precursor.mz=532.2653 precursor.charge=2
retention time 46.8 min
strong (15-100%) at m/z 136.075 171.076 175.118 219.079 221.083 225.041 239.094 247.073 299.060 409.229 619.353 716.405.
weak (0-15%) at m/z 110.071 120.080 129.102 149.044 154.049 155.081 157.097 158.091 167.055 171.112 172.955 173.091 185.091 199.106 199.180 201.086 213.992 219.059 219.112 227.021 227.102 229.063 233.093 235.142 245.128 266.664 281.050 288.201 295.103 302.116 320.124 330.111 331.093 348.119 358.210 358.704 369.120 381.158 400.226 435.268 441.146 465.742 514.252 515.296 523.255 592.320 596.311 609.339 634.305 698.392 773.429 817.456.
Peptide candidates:
* N[Deamidated]MTPSPFLR [high, 99%]
Modified residues: deamidation on N1
Theoretical neutral mass: 1062.5168 Da
Bonds covered: 7 of 8
Organism: Homo sapiens
Residues whose order the peaks leave open: N1-M2
Peak assignments:
  120.08 imm F
  157.10 int PS-CO
  158.09 y1-NH3+
  171.11 int TP-CO
  175.12 y1+
  185.09 int PS
  199.11 int TP
  219.08 a2+
  229.06 b2-H2O+
  233.09 int MT
  245.13 int PF
  247.07 b2+
  266.66 y4++
  288.20 y2+
  320.12 a3+
  330.11 b3-H2O+
  331.09 b3-NH3+
  348.12 b3+
  358.21 int PFL
  358.70 y6++
  400.23 y7-H2O++
  409.23 y7++
  435.27 y3+
  465.74 y8-H2O++
  515.30 y4-NH3+
  523.26 p-H2O++
  619.35 y5+
  698.39 y6-H2O+
  716.41 y6+
  817.46 y7+

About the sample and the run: Organism(s): Homo sapiens. The proteins were cleaved with trypsin. Ions fragmented via HCD.